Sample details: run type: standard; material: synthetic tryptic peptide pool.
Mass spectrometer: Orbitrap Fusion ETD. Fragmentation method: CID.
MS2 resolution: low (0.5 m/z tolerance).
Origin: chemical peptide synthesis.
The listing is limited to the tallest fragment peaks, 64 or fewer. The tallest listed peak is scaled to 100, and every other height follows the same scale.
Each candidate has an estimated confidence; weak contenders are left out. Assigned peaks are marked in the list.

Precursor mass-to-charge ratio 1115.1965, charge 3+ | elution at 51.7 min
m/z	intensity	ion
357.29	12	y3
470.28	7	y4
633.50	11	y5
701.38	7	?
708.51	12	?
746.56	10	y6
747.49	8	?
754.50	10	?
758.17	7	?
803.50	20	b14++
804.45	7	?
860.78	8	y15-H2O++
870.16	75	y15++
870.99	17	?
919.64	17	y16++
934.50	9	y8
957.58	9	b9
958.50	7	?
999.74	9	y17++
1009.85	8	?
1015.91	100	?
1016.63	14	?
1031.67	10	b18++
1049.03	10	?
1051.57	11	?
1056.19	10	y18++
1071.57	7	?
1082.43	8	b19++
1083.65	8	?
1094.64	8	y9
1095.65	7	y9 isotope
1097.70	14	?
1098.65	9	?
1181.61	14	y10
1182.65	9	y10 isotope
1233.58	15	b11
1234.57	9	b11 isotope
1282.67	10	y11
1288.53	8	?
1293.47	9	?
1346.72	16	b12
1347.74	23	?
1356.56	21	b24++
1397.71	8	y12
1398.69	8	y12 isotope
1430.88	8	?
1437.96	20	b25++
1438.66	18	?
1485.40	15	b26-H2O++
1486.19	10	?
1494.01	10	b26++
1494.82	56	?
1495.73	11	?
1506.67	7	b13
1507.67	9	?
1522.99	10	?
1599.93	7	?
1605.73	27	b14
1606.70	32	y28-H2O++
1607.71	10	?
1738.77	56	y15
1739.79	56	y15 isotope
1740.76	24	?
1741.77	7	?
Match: LGSC[Carbamidomethyl]SHPAFYLLC[Carbamidomethyl]VPDEDTSC[Carbamidomethyl]STIYLPLK - 0.99
Elemental formula: C148H227N35O47S3; Monoisotopic mass: 3342.5611 Da; Precursor error: +2.0 ppm; Matched intensity: 55%; Bonds covered: 14 of 28; Precursor neutral mass: 3342.568 Da; Order taken from the database: L1-F9, Y10-L11, P15-E17, S22-T23, P27-K29